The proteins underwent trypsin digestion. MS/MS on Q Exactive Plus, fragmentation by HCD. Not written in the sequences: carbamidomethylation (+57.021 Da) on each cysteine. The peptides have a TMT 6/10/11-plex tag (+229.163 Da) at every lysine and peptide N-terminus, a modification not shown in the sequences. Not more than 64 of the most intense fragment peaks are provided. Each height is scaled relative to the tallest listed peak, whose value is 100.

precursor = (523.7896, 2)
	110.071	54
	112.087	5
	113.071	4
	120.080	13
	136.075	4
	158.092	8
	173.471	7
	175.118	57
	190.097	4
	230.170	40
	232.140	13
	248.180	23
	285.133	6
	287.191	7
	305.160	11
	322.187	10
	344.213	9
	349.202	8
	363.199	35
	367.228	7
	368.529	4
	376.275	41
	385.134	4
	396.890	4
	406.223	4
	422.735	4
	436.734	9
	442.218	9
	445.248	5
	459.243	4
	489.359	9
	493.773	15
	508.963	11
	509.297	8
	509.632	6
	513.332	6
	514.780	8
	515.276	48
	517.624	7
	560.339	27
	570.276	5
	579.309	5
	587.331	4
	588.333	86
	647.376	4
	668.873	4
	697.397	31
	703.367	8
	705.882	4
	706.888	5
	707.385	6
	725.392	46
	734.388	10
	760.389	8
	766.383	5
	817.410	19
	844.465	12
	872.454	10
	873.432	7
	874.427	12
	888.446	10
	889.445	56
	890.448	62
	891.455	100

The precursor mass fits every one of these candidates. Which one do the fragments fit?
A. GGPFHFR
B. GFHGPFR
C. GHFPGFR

(A)

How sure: confident, 98%
Peak annotations: 588.333 [b4], 175.118 [y1], 110.071 [imm. H], 515.276 [precursor-NH3++], 725.392 [b5], 230.170 [tag ion], 363.199 [b5++], 697.397 [a5], 560.339 [a4], 120.080 [imm. F], 844.465 [a6], 305.160 [y2-NH3], 322.187 [y2], 872.454 [b6], 442.218 [y3-NH3], 436.734 [b6++], 344.213 [b2], 158.092 [y1-NH3], 514.780 [precursor-H2O++], 760.389 [y6], 703.367 [y5], 287.191 [b1], 285.133 [int FH], 707.385 [b5-H2O], 112.087 [imm. R-NH3], 459.243 [y3]